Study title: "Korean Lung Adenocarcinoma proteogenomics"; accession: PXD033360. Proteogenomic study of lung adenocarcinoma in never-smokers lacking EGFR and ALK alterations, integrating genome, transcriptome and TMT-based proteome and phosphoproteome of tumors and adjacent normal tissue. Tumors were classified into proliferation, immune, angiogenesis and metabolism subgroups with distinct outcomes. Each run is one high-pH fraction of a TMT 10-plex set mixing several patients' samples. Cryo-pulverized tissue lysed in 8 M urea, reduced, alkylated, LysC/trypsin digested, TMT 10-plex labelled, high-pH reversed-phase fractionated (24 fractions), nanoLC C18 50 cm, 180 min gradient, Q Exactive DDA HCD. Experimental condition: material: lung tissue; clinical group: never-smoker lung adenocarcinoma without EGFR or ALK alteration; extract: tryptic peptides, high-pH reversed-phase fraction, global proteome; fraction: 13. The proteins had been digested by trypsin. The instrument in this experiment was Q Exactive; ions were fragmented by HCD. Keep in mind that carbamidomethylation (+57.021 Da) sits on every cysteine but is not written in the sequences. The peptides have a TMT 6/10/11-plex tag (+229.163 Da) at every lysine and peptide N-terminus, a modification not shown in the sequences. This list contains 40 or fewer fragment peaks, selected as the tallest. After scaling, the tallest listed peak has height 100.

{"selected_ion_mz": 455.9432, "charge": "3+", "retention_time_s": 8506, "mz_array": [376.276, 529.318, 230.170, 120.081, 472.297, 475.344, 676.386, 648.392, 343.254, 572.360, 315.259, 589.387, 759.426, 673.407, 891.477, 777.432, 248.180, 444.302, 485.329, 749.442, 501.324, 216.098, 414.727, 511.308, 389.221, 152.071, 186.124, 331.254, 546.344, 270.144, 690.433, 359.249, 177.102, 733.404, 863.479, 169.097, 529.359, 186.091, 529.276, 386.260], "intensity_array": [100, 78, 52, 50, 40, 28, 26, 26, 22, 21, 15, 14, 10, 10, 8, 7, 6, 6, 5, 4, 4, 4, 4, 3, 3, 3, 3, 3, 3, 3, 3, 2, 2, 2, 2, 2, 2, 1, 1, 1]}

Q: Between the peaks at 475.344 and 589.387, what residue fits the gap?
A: The separation is 114.043, consistent with asparagine (N) at residue mass 114.043.

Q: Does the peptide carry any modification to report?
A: The answer is no.

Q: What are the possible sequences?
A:
  IEGFTNVK - high

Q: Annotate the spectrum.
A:
y1+: 376.276
b3+: 529.318
whole tag: 230.170
imm F: 120.081
b2+: 472.297
y2+: 475.344
b4+: 676.386
a4+: 648.392
b1+: 343.254
y3-NH3+: 572.360
a1+: 315.259
y3+: 589.387
b5-H2O+: 759.426
y4-NH3+: 673.407
b6+: 891.477
b5+: 777.432
a2+: 444.302
a5+: 749.442
a3+: 501.324
TN internal: 216.098
b3-H2O+: 511.308
y4+: 690.433
y1-NH3+: 359.249
a6+: 863.479

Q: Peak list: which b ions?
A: b1, b2, b3, b4, b5 and b6.

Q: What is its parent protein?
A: PDZ domain-containing protein GIPC1 (GIPC1, O14908), residues 73 to 80.

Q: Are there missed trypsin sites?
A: No missed cleavages.

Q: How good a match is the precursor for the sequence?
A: From the calculated m/z, 455.9429, an error of +0.6 ppm follows.